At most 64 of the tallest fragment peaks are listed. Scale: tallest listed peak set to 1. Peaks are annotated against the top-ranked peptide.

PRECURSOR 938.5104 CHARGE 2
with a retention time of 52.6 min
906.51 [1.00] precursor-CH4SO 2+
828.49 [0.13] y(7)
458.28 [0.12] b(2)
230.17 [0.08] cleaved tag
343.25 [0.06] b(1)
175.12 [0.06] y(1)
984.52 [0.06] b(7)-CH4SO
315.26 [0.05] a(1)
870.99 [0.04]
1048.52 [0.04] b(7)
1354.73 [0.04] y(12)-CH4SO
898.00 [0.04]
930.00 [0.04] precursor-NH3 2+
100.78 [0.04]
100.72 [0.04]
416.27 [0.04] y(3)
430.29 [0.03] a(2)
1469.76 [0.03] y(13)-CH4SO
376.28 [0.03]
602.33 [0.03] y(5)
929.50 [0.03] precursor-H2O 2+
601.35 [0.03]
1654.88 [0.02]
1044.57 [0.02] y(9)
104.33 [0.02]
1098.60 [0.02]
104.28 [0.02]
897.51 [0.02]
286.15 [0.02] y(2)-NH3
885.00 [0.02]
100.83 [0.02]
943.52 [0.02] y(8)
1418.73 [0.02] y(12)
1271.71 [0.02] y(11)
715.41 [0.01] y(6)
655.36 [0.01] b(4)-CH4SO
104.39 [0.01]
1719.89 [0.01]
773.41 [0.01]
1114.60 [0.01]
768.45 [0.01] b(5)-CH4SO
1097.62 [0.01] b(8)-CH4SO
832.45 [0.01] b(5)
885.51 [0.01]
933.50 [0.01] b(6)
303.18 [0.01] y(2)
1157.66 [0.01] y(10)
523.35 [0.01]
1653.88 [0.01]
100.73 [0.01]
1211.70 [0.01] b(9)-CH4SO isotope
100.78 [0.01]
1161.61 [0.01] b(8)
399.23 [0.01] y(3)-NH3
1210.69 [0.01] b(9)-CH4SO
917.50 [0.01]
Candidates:
  [TMT6plex]-IDM[Oxidation]NLTDLLGELQR (confidence 99%)
Chemical formula: C77[13C]4H139N20[15N]O27S
Calculated monoisotopic mass: 1874.9975 Da
Share of listed intensity explained: 82%
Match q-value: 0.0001

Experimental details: The sample comes from Rattus norvegicus. Sample details: material: adenohypophysis; multiplexed conditions: negative control and GnRH (gonadorelin) treated. The proteins underwent trypsin digestion. Measured on Q Exactive HF (HCD).